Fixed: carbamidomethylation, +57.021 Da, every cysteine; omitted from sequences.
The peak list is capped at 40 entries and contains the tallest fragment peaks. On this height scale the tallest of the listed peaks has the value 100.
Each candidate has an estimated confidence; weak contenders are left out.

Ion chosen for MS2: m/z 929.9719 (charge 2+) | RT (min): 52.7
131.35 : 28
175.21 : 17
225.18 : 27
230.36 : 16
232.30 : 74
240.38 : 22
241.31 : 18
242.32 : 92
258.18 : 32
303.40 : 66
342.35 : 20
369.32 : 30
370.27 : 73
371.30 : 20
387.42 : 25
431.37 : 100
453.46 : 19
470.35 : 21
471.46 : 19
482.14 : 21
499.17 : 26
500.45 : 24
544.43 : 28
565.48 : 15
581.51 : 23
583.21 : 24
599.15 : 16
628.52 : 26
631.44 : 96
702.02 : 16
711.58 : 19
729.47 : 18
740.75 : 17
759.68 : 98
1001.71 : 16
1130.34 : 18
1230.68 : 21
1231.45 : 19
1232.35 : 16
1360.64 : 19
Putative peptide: LQQEETQLEQSIQAGR picked at isotope +1 (probable)
Cleavages seen: 13 of 15
Measured neutral mass: 1857.929 Da (M+1 peak)
Marked peaks:
431.37: y4
759.68: y7
631.44: y6
242.32: b2
232.30: y2
370.27: b3
303.40: y3
544.43: y5
225.18: b2-NH3
628.52: b5
499.17: b4
1230.68: y11
342.35: a3
371.30: b3 13C
711.58: b6-H2O
729.47: b6
175.21: y1
1001.71: y9
565.48: y10^2

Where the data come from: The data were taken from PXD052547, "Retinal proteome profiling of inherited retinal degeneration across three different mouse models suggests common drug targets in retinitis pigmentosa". Sample origin: Mus musculus. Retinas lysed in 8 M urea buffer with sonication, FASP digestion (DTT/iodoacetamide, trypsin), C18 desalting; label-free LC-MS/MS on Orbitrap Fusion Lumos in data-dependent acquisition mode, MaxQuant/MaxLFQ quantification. Sample details: material: retina; genotype: RhoP23H/WT heterozygous; health: retinitis pigmentosa model (autosomal dominant). The peptides result from digestion with trypsin. Fragmentation by HCD; spectra measured on Orbitrap Fusion Lumos. The fragment scans are low resolution (about ±0.5 m/z).